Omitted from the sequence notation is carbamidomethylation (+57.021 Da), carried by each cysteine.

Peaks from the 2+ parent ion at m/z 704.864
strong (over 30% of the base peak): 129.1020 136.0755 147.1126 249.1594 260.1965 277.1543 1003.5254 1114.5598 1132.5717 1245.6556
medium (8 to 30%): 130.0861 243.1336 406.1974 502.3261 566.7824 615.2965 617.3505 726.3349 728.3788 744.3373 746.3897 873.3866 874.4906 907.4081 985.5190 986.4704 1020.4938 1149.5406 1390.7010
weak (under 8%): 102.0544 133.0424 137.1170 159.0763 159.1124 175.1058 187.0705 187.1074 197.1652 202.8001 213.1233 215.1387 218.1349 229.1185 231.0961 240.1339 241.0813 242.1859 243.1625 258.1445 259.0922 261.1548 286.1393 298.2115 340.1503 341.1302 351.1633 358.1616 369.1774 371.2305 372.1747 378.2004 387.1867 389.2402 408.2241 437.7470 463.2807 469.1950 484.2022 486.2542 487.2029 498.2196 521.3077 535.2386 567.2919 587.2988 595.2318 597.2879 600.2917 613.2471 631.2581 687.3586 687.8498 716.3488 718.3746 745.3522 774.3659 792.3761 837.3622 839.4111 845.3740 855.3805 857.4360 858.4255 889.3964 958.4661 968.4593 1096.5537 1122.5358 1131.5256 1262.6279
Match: YLEEKEDLELK - secure
Molecular formula: C63H101N13O23
Calculated monoisotopic mass: 1407.7133 Da
Intensity explained: 80%
Cleavages seen: 10 of 10
Order taken from the database: none
Peak annotations: 102.0544: E immonium; 129.1020: y1-H2O; 130.0861: y1-NH3; 136.0755: Y immonium; 147.1126: y1; 215.1387: int(LE-CO); 229.1185: int(DL); 231.0961: int(EE-CO); 240.1339: int(EK-H2O); 241.0813: int(EE-H2O); 242.1859: y2-H2O; 243.1336: int(LE); 249.1594: a2; 258.1445: int(EK); 259.0922: int(EE); 260.1965: y2; 277.1543: b2; 340.1503: int(EDL-H2O); 358.1616: int(EDL); 369.1774: int(EEK-H2O); 371.2305: y3-H2O; 372.1747: int(LEE); 378.2004: a3; 387.1867: int(EEK); 389.2402: y3; 406.1974: b3; 437.7470: y7++; 486.2542: int(KEDL); 487.2029: int(EDLE); 502.3261: y4; 535.2386: b4; 566.7824: y9++; 617.3505: y5; 728.3788: y6-H2O; 746.3897: y6; 774.3659: b6-H2O; 792.3761: b6; 874.4906: y7; 889.3964: b7-H2O; 907.4081: b7; 985.5190: y8-H2O; 1003.5254: y8; 1020.4938: b8; 1114.5598: y9-H2O; 1131.5256: b9-H2O; 1132.5717: y9; 1149.5406: b9; 1245.6556: y10; 1262.6279: b10

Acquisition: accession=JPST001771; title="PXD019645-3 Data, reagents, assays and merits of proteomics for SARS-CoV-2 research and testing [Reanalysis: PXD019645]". Experimental condition: material: cells. Proteins were proteolysed with trypsin. These spectra were measured on Orbitrap Fusion Lumos.